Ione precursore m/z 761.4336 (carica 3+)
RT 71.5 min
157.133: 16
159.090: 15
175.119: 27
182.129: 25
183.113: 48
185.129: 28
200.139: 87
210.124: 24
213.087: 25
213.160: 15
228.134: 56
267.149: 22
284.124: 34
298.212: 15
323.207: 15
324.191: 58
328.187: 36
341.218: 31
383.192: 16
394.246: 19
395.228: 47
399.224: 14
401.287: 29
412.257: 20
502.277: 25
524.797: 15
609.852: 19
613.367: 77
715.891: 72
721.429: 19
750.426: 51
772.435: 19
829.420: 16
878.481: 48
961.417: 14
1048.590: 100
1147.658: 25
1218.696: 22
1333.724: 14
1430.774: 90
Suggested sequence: QVLALVDLPDAVGIQHPDILR (very strong)
Chemical formula: C103H172N28O30; Share of listed intensity explained: 88%; Protein match: Aminotransferase class I/classII large domain-containing protein (PHATRDRAFT_34010, B7FUH0); Location: 59-79; Species: Phaeodactylum tricornutum; Measured neutral mass: 2281.279 Da
Explained peaks: internal-LA-CO at 157.133; y1 at 175.119; internal-LA at 185.129; a2 at 200.139; b2-H2O at 210.124; internal-PD at 213.087; internal-VL at 213.160; b2 at 228.134; internal-PDA at 284.124; internal-LAL at 298.212; b3-H2O at 323.207; b3-NH3 at 324.191; internal-LVD at 328.187; b3 at 341.218; internal-PDAV at 383.192; b4-H2O at 394.246; b4-NH3 at 395.228; internal-ALVD at 399.224; y3 at 401.287; b4 at 412.257; y9 2+ at 524.797; y11 2+ at 609.852; y5 at 613.367; y13 2+ at 715.891; b7-H2O at 721.429; y6 at 750.426; y14 2+ at 772.435; y7 at 878.481; y9 at 1048.590; y10 at 1147.658; y11 at 1218.696; y12 at 1333.724; y13 at 1430.774

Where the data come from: The sample was obtained from Phaeodactylum tricornutum. Protease used: trypsin. Tandem mass spectra were obtained on Q Exactive Plus.